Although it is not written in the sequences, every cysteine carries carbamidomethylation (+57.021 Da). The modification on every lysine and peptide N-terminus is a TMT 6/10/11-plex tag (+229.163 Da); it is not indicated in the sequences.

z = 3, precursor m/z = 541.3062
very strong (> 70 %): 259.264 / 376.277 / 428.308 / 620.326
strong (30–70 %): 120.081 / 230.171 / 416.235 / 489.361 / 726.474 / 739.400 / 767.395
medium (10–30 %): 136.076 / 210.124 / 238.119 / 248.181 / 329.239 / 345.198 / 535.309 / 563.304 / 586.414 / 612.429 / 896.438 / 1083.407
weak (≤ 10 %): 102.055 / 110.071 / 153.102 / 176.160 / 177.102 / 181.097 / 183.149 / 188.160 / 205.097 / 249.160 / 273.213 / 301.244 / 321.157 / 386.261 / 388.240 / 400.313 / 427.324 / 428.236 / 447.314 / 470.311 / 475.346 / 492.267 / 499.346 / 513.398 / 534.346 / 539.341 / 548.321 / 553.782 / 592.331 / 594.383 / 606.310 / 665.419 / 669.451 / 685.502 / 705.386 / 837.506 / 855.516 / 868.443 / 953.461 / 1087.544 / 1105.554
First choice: DAFGFEGT(-h2o)PIK (fairly high)
PTMs: dehydration on T8 | Theoretical neutral mass: 1620.8917 Da | Cleavages seen: 10 of 10
Ion assignments: E immonium 102.06 | F immonium 120.08 | int T(-h2o)P-CO 153.10 | int FG-CO 177.10 | int T(-h2o)P 181.10 | int FG 205.10 | intact tag 230.17 | int GT(-h2o)P 238.12 | b1 345.20 | y1 376.28 | a2 388.24 | b2 416.24 | y2 489.36 | b3 563.30 | y3 586.41 | a4 592.33 | b4 620.33 | y4 669.45 | y5 726.47 | a5 739.40 | b5 767.40 | y6-H2O 837.51 | y6 855.52 | a6 868.44 | b6 896.44 | b7 953.46

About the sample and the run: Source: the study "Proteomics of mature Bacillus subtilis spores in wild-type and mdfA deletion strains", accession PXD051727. Sample from Bacillus subtilis PY79. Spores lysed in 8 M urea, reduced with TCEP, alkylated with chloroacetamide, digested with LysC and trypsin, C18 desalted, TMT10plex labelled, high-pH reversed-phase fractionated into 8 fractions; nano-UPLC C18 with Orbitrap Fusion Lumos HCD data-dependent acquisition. The sample: strain: PY79; material: mature spores; extract: high pH reversed-phase peptide fraction; fraction: 4. The digestion used trypsin.